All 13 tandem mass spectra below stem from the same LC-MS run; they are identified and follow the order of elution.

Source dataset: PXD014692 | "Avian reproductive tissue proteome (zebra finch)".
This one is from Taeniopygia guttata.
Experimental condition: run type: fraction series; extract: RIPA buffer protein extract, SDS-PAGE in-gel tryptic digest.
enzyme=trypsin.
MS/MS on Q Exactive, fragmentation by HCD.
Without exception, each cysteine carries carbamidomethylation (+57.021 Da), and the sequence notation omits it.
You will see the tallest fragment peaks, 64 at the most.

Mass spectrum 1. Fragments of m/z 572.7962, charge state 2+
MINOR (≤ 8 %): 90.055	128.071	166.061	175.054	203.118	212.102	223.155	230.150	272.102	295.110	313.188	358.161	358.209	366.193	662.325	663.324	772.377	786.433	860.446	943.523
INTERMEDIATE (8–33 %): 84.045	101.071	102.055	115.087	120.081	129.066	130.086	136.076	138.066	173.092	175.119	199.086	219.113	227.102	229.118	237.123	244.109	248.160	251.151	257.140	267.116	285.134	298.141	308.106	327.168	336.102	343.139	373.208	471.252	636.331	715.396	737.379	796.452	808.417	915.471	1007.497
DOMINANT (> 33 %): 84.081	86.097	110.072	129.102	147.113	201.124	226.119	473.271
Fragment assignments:
- 147.113: y1
- 373.208: y3
- 860.446: y7
- 285.134: b2
- 772.377: b6
- 129.102: y1-H2O
- 130.086: y1-NH3
- 796.452: y7-CH4SO
- 943.523: y8-CH4SO
- 366.193: b3-H2O
- 257.140: a2
- 84.045: imm(E-H2O)
- 84.081: imm(K-NH3)
- 86.097: imm(L/I)
- 101.071: imm(Q)
- 102.055: imm(E)
- 110.072: imm(H)
- 120.081: imm(F)
Ranked matches:
  HFVQM[+15.9949]LPEK: 0.90

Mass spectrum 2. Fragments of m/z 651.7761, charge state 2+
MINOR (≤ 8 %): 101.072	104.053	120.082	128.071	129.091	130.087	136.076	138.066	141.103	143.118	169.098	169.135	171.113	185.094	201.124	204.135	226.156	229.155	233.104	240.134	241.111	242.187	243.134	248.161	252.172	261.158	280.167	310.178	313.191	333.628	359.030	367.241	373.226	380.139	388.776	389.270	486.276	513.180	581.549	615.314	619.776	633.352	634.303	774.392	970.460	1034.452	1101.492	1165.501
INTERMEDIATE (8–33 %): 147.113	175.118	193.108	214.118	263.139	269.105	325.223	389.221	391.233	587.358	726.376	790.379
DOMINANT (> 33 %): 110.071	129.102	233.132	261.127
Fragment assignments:
- 175.118: y1
- 790.379: y6
- 1034.452: y8
- 1165.501: y9
- 269.105: b2
- 513.180: b4
- 726.376: y6-CH4SO
- 1101.492: y9-CH4SO
- 380.139: b3-H2O
- 241.111: a2
- 619.776: precursor-CH4SO++
- 104.053: imm(M)
- 110.071: imm(H)
Ranked matches:
  HMEDPLEM[+15.9949]ER: 0.90

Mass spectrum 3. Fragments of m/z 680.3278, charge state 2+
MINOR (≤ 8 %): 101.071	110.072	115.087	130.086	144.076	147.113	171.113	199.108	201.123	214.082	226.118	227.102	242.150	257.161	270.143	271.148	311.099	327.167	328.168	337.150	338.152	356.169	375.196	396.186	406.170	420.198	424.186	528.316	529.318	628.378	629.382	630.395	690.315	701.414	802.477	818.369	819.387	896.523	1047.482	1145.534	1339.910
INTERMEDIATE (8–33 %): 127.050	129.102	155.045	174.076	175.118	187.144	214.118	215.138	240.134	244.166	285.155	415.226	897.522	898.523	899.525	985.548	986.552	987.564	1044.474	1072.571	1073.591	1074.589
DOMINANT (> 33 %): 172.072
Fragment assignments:
- 175.118: y1
- 375.196: y3
- 690.315: y5
- 818.369: y6
- 1044.474: y8
- 1145.534: y9
- 215.138: b2
- 337.150: y5-NH3++
- 187.144: a2
- 101.071: imm(Q)
Ranked matches:
  TLTPEQWEAER: 0.90

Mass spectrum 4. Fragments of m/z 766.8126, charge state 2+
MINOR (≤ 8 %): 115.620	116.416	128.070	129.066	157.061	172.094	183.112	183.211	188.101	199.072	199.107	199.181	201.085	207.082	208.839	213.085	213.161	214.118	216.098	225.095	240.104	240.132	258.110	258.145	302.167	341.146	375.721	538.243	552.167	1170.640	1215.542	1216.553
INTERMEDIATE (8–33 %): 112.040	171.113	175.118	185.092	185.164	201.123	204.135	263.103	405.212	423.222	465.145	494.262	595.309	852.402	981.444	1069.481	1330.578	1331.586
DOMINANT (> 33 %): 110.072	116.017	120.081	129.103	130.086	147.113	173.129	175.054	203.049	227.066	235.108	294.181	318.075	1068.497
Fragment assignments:
- 147.113: y1
- 294.181: y2
- 423.222: y3
- 494.262: y4
- 595.309: y5
- 852.402: y7
- 981.444: y8
- 1068.497: y9
- 1215.542: y10
- 1330.578: y11
- 203.049: b1
- 318.075: b2
- 465.145: b3
- 552.167: b4
- 129.103: y1-H2O
- 130.086: y1-NH3
- 405.212: y3-H2O
- 175.054: a1
- 201.085: int AE
- 235.108: int FS
- 258.110: int EQ
- 263.103: int DF
- 120.081: imm(F)
- 1216.553: y10 isotope
Ranked matches:
  [+42.0106]-CDFSEEQTAEFK: 0.99

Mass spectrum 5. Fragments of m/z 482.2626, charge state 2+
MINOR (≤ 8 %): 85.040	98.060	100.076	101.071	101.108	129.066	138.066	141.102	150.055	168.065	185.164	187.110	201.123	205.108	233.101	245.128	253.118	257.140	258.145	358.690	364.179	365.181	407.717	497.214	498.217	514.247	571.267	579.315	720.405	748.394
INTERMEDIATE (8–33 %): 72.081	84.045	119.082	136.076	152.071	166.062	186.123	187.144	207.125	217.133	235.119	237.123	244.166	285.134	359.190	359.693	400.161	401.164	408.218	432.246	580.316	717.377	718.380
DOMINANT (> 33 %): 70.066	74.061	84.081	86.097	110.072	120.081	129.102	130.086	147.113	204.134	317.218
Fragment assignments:
- 147.113: y1
- 720.405: y6
- 129.102: y1-H2O
- 130.086: y1-NH3
- 72.081: imm(V)
- 74.061: imm(T)
- 84.081: imm(K-NH3)
- 86.097: imm(L/I)
- 101.108: imm(K)
Ranked matches:
  SGVLDMLTK: 0.90

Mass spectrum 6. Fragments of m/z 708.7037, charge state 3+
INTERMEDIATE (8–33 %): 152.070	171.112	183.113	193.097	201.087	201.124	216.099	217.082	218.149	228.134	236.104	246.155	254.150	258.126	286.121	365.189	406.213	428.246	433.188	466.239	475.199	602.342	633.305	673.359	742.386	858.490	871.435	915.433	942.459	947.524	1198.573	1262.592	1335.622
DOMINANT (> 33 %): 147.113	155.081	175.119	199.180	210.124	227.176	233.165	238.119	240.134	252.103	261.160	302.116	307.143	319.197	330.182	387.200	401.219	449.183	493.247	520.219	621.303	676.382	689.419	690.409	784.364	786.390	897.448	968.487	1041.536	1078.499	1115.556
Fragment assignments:
- 147.113: y1
- 406.213: y3
- 493.247: y4
- 786.390: y7
- 915.433: y8
- 1078.499: y9
- 1335.622: y12
- 365.189: b3
- 466.239: b4
- 676.382: b6
- 947.524: b9
- 238.119: y4-H2O++
- 871.435: y16-H2O++
- 330.182: b6-NH3++
- 858.490: b8-H2O
Ranked matches:
  HNITPLLSAVYEGHVSCVK: 0.99

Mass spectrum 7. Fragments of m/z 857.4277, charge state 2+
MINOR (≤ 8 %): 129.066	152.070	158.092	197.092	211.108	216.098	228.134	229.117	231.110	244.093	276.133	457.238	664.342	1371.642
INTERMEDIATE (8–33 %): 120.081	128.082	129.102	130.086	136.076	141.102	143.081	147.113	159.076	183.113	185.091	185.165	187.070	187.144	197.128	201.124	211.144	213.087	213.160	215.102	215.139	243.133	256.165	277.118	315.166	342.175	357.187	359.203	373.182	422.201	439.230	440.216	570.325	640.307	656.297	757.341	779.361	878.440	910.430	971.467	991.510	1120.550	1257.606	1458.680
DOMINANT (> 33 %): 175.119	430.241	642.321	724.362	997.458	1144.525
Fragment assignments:
- 175.119: y1
- 439.230: y3
- 724.362: y6
- 910.430: y8
- 997.458: y9
- 1144.525: y10
- 1257.606: y11
- 1371.642: y12
- 1458.680: y13
- 143.081: b2
- 256.165: b3
- 457.238: b5
- 570.325: b6
- 158.092: y1-NH3
- 422.201: y3-NH3
- 440.216: b5-NH3
- 315.166: int ISN
- 120.081: imm(F)
- 136.076: imm(Y)
Ranked matches:
  AAISNLFSGEPTSYTR: 0.99

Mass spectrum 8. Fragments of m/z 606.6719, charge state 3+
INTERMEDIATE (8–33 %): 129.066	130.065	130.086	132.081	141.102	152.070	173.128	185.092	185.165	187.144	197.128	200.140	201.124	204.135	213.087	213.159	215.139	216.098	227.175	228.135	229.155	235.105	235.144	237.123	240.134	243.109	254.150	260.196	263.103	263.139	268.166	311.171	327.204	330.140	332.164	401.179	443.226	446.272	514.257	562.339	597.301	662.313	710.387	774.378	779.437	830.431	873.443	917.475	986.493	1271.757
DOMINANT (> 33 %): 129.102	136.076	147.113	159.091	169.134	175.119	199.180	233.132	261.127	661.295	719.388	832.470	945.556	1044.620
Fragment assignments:
- 147.113: y1
- 446.272: y4
- 719.388: y6
- 832.470: y7
- 945.556: y8
- 1044.620: y9
- 1271.757: y11
- 779.437: y14++
- 261.127: b2
- 332.164: b3
- 661.295: b6
- 774.378: b7
- 873.443: b8
- 129.102: y1-H2O
- 130.086: y1-NH3
- 197.128: b2-CH4SO
- 268.166: b3-CH4SO
- 401.179: b4-H2O
- 597.301: b6-CH4SO
- 710.387: b7-CH4SO
- 233.132: a2
- 327.204: int NIV
- 330.140: int SQN
- 443.226: int SQNI
Ranked matches:
  M[+15.9949]LASQNIVIILCGNKK: 0.99

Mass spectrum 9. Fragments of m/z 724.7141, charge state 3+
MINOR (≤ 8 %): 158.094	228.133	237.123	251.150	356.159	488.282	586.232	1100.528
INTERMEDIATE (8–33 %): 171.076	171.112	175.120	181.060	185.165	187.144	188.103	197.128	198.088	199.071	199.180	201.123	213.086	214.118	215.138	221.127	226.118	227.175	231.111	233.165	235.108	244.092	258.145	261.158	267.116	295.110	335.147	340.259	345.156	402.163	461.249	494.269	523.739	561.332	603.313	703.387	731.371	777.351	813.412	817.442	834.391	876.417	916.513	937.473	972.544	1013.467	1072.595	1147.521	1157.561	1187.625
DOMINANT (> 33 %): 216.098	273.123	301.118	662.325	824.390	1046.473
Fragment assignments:
- 187.144: y3++
- 703.387: y6
- 817.442: y7
- 916.513: y8
- 1072.595: y10
- 494.269: b5
- 824.390: b9
- 937.473: b10
- 1100.528: b11
- 1157.561: b12
- 226.118: b3-H2O
Ranked matches:
  VGSHITGGDIYGVVNENSLIK: 0.90

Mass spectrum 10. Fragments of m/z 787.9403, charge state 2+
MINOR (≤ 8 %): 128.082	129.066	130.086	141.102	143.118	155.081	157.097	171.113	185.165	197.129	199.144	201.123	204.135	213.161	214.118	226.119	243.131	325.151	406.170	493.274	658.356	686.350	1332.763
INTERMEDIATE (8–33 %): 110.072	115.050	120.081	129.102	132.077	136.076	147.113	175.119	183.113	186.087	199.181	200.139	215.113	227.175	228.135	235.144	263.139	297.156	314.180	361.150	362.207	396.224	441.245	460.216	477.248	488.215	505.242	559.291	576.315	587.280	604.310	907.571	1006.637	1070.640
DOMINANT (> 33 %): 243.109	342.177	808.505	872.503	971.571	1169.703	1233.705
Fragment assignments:
- 175.119: y1
- 872.503: y8
- 971.571: y9
- 1070.640: y10
- 1233.705: y11
- 1332.763: y12
- 115.050: b2
- 243.109: b3
- 342.177: b4
- 505.242: b5
- 604.310: b6
- 808.505: y8-CH4SO
- 907.571: y9-CH4SO
- 1006.637: y10-CH4SO
- 1169.703: y11-CH4SO
- 325.151: b4-NH3
- 488.215: b5-NH3
- 587.280: b6-NH3
- 686.350: b7-NH3
- 215.113: a3
- 314.180: a4
- 477.248: a5
- 576.315: a6
- 143.118: int GL-CO
- 171.113: int GL
- 186.087: int GQ
- 197.129: int VP
- 199.144: int VV
- 199.181: int LL-CO
- 200.139: int QV-CO
- 227.175: int LL
- 228.135: int QV
- 235.144: int VY-CO
- 263.139: int VY
- 362.207: int VYV
- 136.076: imm(Y)
Ranked matches:
  GGQVYVVPM[+15.9949]GGLLLR: 0.99

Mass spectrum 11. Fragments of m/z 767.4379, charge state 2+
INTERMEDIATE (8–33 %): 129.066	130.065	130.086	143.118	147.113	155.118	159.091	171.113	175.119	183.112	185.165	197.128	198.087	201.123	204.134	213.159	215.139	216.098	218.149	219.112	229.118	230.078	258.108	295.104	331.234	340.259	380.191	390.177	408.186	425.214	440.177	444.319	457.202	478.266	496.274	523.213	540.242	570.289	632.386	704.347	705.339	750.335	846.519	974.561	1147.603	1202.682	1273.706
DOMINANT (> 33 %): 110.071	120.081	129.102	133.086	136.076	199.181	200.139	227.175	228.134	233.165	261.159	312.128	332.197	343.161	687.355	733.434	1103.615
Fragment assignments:
- 147.113: y1
- 218.149: y2
- 331.234: y3
- 444.319: y4
- 632.386: y6
- 733.434: y7
- 846.519: y8
- 974.561: y9
- 1103.615: y10
- 1202.682: y11
- 1273.706: y12
- 261.159: b2
- 332.197: b3
- 129.102: y1-H2O
- 130.086: y1-NH3
- 200.139: y2-H2O
- 201.123: y2-NH3
- 233.165: a2
- 120.081: imm(F)
Ranked matches:
  LFAVEQITGMLLAK: 0.99

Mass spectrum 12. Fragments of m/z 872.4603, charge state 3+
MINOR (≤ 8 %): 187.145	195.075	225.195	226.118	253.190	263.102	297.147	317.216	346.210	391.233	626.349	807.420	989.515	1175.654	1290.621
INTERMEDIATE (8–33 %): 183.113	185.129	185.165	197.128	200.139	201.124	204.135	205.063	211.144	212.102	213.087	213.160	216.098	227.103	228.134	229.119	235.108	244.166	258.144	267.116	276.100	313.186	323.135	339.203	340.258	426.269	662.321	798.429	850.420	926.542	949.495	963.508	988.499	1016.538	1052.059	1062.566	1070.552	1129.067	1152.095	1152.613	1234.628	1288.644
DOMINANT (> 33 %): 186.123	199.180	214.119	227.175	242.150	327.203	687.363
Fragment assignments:
- 687.363: y5
- 850.420: y6
- 949.495: y7
- 1062.566: y8
- 1175.654: y9
- 1052.059: y18++
- 1152.095: y20++
- 214.119: b2
- 313.186: b3
- 186.123: a2
- 340.258: int LLI
Ranked matches:
  VNVAECGGEALARLLIVYPWTQR: 0.90

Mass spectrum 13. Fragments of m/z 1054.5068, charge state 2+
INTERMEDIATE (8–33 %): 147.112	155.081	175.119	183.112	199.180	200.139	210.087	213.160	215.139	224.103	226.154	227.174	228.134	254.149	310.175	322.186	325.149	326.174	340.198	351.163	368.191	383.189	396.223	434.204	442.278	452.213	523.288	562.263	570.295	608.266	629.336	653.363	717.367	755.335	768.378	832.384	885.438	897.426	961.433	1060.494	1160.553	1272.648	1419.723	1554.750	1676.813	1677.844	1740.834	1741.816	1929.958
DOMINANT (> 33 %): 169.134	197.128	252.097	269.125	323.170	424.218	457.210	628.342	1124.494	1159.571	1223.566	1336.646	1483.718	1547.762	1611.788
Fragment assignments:
- 147.112: y1
- 310.175: y2
- 457.210: y3
- 570.295: y4
- 717.367: y5
- 832.384: y6
- 961.433: y7
- 1124.494: y8
- 1223.566: y9
- 1336.646: y10
- 1483.718: y11
- 1554.750: y12
- 1611.788: y13
- 1740.834: y14
- 269.125: b3
- 368.191: b4
- 885.438: b9
- 653.363: y5-CH4SO
- 1060.494: y8-CH4SO
- 1159.571: y9-CH4SO
- 1272.648: y10-CH4SO
- 1419.723: y11-CH4SO
- 1676.813: y14-CH4SO
- 1929.958: y17-CH4SO
- 252.097: b3-NH3
- 351.163: b4-NH3
- 608.266: b7-NH3
- 755.335: b8-NH3
- 340.198: a4
- 254.149: int GPV
- 383.189: int GPVE
- 523.288: int FIVY
Ranked matches:
  NGPVEGAFIVYEDFLM[+15.9949]YK: 0.99